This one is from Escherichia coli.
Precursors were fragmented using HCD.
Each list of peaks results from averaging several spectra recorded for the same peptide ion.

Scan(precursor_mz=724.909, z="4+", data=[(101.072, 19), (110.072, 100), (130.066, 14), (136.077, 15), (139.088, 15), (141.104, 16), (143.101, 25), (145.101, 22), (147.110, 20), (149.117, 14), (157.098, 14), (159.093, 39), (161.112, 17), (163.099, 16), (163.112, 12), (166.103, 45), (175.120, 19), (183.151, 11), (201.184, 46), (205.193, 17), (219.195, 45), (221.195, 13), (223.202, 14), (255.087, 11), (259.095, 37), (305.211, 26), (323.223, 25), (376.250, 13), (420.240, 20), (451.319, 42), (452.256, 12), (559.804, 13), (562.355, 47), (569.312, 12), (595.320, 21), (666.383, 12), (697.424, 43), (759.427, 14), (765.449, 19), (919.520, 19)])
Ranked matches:
* [iTRAQ8plex]-AGEITWPAPPIQVSAQPQAAQK[iTRAQ8plex]: 60%
Labelled peaks:
m/z 451.32: y1 +K[iTRAQ8plex]
m/z 666.38: y10²⁺
m/z 919.52: y15²⁺
m/z 376.25: b1 +[iTRAQ8plex]-A
m/z 562.36: y2-NH3
m/z 101.07: immonium Q
m/z 159.09: immonium W
m/z 305.21: tag ion